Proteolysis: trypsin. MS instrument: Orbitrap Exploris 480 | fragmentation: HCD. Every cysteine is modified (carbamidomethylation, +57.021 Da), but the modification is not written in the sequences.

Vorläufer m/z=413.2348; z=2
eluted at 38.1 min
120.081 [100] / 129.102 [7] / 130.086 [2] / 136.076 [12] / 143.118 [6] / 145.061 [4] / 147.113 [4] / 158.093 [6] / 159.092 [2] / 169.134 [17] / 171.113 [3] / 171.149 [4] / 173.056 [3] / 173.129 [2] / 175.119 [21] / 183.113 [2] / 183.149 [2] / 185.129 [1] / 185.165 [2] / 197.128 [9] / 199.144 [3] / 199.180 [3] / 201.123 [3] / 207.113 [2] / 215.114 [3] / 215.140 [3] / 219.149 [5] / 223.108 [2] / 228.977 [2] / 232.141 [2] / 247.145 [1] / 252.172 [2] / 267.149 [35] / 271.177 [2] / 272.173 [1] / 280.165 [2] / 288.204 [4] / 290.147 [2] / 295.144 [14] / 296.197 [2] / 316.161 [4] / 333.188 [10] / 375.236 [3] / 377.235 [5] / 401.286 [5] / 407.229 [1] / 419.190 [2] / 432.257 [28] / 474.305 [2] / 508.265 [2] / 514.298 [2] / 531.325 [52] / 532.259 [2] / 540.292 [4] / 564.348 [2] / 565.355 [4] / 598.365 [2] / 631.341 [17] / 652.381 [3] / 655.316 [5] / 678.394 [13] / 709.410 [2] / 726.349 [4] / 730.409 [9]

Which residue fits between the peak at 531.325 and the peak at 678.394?
For a gap of 147.069, the match is phenylalanine (F), with residue mass 147.068.

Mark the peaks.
{"imm. F": 120.081, "y5": 531.325, "a2": 267.149, "y4": 432.257, "y1": 175.119, "b2": 295.144, "y6": 678.394, "y3": 333.188, "y1-17": 158.093, "internal FV-28": 219.149, "y3-17": 316.161, "internal VV-28": 171.149, "internal VT": 201.123, "internal VV": 199.144, "y2-17": 215.114, "internal VT-28": 173.129, "y2": 232.141, "y5-17": 514.298, "internal VT-18": 183.113, "internal FV": 247.145}

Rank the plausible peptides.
{"FFVVTGR": "99%"}

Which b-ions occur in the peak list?
b2.